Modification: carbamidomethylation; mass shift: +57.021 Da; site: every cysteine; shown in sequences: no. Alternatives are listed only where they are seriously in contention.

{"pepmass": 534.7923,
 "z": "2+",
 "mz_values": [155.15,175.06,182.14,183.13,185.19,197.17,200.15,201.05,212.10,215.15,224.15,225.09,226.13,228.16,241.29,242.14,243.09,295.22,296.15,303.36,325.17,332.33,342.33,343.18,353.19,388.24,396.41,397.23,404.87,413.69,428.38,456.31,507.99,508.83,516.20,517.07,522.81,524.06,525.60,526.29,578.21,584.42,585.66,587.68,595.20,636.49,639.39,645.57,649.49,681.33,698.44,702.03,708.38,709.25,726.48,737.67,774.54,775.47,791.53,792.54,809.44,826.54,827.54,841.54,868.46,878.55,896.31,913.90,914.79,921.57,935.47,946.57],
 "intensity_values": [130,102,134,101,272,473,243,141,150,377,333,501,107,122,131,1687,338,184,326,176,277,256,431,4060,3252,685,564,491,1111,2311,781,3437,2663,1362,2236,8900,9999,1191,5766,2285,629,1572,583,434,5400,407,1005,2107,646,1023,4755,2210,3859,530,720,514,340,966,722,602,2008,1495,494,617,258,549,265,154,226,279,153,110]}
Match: ELQNQLTSK(+8)
ID confidence: 99%
Calculated mass: 1067.5702 Da; Bond coverage: 7 of 8; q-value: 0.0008; Protein match: Uncharacterized protein SAV0385 (SAV0385, P60854); Location: 133-141
Interpreted peaks: 155.15 [y1]; 215.15 [a2]; 224.15 [y2-H2O]; 242.14 [y2]; 325.17 [y3-H2O]; 343.18 [a3 or y3]; 353.19 [b3-H2O]; 404.87 [y7-H2O(2+)]; 413.69 [y7(2+)]; 456.31 [y4]; 525.60 [parent-H2O(2+)]; 584.42 [y5]; 681.33 [y6-NH3]; 698.44 [y6]; 708.38 [b6-H2O]; 709.25 [b6-H2O+i]; 726.48 [b6]; 809.44 [b7-H2O or y7-NH3]; 826.54 [y7]; 921.57 [y8-H2O]

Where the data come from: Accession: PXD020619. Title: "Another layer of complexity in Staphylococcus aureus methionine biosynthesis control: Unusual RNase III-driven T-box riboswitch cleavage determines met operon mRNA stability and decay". Sample: Staphylococcus aureus subsp. aureus str. Newman. Experimental condition: strain: Newman; material: cells; medium: chemically defined medium without methionine; treatment: methionine addition after methionine deprivation; dose: 10 mM methionine. Protein digestion was performed with trypsin. Fragment masses are of low resolution, good to about 0.5 m/z.